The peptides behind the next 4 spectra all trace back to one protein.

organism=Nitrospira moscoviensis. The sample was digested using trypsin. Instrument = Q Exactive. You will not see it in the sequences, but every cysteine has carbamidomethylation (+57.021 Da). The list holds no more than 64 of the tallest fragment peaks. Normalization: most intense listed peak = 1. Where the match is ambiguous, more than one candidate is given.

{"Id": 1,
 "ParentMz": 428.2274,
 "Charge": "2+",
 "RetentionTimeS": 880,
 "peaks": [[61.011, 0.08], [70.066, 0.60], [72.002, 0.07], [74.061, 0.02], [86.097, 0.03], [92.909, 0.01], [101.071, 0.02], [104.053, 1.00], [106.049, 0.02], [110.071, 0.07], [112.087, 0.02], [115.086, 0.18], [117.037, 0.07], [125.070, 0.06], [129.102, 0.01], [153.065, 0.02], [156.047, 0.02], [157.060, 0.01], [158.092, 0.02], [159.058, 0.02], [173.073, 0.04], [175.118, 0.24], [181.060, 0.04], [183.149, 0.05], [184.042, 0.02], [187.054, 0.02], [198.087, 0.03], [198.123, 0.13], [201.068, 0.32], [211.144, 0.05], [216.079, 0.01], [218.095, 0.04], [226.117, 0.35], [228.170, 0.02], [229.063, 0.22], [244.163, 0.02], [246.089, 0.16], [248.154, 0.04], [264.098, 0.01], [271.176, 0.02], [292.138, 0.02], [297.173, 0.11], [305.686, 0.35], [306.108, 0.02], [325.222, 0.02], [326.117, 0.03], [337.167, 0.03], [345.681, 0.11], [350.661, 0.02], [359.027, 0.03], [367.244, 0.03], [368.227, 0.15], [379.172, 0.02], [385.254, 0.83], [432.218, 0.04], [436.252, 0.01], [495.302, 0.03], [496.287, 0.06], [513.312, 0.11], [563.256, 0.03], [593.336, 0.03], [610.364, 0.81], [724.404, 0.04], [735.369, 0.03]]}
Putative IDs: {"MNPQPIR": 0.99}
Labelled peaks: 70.066 -> immonium P, 86.097 -> immonium L/I, 101.071 -> immonium Q, 104.053 -> immonium M, 112.087 -> immonium R-NH3, 158.092 -> y1-NH3, 175.118 -> y1, 183.149 -> internal PI-CO, 198.123 -> internal PQ-CO, 211.144 -> internal PI, 218.095 -> a2, 226.117 -> internal PQ, 229.063 -> b2-NH3, 246.089 -> b2, 271.176 -> y2-NH3, 297.173 -> y5-NH3^2, 305.686 -> y5^2, 326.117 -> b3-NH3, 367.244 -> y3-H2O, 368.227 -> y3-NH3, 385.254 -> y3, 436.252 -> internal PQPI, 495.302 -> y4-H2O, 496.287 -> y4-NH3, 513.312 -> y4, 593.336 -> y5-NH3, 610.364 -> y5, 724.404 -> y6

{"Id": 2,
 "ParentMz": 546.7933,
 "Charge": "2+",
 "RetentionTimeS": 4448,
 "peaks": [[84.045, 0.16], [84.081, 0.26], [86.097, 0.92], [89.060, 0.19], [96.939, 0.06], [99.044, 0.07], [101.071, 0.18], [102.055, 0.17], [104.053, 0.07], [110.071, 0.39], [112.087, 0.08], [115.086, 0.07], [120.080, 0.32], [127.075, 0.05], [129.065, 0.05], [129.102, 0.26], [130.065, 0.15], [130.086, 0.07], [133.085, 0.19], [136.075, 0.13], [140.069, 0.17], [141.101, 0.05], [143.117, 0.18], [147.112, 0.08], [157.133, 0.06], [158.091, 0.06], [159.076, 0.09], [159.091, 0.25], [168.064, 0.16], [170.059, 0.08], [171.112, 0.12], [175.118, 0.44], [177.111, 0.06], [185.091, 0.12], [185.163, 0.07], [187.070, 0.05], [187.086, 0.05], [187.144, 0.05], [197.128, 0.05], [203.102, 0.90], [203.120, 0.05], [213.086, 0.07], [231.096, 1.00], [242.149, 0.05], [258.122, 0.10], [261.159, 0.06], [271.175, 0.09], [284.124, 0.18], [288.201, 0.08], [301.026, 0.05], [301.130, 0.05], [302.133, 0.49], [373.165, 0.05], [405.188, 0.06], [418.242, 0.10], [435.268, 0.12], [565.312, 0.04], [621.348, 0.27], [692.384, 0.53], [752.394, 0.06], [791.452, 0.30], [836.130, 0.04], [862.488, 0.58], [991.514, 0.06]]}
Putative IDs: {"TEAVAWFLR": 0.99}
Labelled peaks: 84.045 -> immonium E-H2O, 86.097 -> immonium L/I, 102.055 -> immonium E, 112.087 -> immonium R-NH3, 120.080 -> immonium F, 143.117 -> internal AV-CO, 158.091 -> y1-NH3, 159.091 -> immonium W, 171.112 -> internal AV, 175.118 -> y1, 203.102 -> a2, 213.086 -> b2-H2O, 231.096 -> b2, 242.149 -> internal AVA, 258.122 -> internal AW, 261.159 -> internal FL, 271.175 -> y2-NH3, 284.124 -> b3-H2O, 288.201 -> y2, 302.133 -> b3, 405.188 -> internal AWF, 418.242 -> y3-NH3, 435.268 -> y3, 621.348 -> y4, 692.384 -> y5, 791.452 -> y6, 862.488 -> y7

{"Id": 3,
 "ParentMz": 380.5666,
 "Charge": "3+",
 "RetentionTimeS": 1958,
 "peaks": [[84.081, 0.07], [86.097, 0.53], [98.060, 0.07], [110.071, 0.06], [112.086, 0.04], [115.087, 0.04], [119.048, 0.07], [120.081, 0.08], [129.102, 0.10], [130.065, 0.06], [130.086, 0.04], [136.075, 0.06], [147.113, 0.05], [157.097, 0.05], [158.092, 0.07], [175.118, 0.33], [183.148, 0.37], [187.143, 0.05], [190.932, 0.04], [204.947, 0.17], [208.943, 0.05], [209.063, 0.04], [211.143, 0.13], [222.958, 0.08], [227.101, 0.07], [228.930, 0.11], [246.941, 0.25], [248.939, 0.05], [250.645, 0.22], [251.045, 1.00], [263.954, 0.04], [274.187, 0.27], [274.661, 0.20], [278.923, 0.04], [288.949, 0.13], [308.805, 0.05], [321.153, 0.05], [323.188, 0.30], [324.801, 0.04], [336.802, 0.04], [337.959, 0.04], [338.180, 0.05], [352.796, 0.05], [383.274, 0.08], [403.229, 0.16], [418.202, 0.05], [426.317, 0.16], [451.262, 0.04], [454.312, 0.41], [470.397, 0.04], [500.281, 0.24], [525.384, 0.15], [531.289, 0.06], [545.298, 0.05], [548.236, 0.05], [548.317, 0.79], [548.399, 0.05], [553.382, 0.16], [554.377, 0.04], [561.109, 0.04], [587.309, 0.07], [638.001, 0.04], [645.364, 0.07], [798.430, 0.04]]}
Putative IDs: {"RLLAVSPEVR": 0.99}
Labelled peaks: 86.097 -> immonium L/I, 112.086 -> immonium R-NH3, 158.092 -> y1-NH3, 175.118 -> y1, 250.645 -> y4^2, 274.187 -> y2, 383.274 -> b3, 403.229 -> y3, 426.317 -> a4, 454.312 -> b4, 500.281 -> y4, 525.384 -> a5, 553.382 -> b5, 587.309 -> y5

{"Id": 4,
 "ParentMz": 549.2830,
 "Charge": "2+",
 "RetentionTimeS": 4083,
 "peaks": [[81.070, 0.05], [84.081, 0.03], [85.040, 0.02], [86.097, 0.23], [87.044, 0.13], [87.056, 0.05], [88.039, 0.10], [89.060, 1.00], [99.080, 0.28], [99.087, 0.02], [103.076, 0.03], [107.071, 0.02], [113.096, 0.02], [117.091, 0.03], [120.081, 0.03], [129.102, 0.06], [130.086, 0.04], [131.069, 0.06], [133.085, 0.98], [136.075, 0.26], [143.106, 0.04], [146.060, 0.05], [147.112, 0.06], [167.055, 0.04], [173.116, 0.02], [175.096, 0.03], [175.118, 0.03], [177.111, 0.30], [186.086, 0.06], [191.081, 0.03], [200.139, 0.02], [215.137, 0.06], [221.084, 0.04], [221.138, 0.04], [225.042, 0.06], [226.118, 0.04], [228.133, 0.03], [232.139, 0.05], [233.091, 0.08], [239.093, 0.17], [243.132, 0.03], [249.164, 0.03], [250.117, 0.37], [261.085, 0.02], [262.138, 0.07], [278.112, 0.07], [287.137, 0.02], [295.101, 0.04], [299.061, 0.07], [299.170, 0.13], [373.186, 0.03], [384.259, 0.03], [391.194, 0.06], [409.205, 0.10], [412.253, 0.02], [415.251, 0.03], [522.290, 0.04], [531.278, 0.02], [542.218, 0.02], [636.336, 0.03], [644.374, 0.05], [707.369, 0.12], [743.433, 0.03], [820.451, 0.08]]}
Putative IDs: {"NYLANIFDK": 0.99}
Labelled peaks: 84.081 -> immonium K-NH3, 86.097 -> immonium L/I, 87.056 -> a1, 88.039 -> immonium D, 120.081 -> immonium F, 129.102 -> y1-H2O, 130.086 -> y1-NH3, 136.075 -> immonium Y, 147.112 -> y1, 250.117 -> a2, 261.085 -> b2-NH3, 262.138 -> y2, 278.112 -> b2, 299.170 -> internal LAN, 373.186 -> b3-H2O, 391.194 -> b3, 409.205 -> y3, 412.253 -> internal LANI, 522.290 -> y4, 636.336 -> y5, 707.369 -> y6, 820.451 -> y7

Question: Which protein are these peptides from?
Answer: Transcriptional regulatory protein DevR (DosR) (devR, A0A0K2G7Q0).

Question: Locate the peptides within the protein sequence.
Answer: MNPQPIR (1-7), RLLAVSPEVR (72-81), NYLANIFDK (190-198), TEAVAWFLR (205-213).

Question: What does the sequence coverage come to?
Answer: They account for 35 of the protein's 224 residues (16%).